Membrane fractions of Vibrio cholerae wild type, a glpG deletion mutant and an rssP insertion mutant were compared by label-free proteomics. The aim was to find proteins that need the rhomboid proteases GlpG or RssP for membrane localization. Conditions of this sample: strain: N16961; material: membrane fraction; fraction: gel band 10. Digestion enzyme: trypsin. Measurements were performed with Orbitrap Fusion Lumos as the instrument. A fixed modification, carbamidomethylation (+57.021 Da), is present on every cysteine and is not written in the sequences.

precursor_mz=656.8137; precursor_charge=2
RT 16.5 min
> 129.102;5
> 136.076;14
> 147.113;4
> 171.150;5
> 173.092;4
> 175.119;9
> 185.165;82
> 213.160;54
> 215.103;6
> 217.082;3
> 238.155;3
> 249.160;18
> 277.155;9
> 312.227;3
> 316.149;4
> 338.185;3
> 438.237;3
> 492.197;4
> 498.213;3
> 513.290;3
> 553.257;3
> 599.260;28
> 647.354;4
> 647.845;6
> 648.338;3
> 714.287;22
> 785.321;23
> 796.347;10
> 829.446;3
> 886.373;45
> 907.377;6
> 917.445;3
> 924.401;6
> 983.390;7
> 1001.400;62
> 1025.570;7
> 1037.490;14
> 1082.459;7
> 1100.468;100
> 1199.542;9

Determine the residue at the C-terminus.
Arginine, written R.

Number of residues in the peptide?
Length: 11 residues.

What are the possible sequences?
IVVDTADTCYR
Posterior probability: 0.99

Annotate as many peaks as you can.
imm Y = 136.08, internal-TA = 173.09, y1 = 175.12, a2 = 185.17, b2 = 213.16, internal-VD = 215.10, internal-DT = 217.08, b3 = 312.23, internal-VDT = 316.15, y2 = 338.19, y8-H2O^2+ = 492.20, y3 = 498.21, y4 = 599.26, y5 = 714.29, y6 = 785.32, y7 = 886.37, y8-H2O = 983.39, y8 = 1001.40, y9-H2O = 1082.46, y9 = 1100.47, y10 = 1199.54

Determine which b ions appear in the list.
b2 and b3.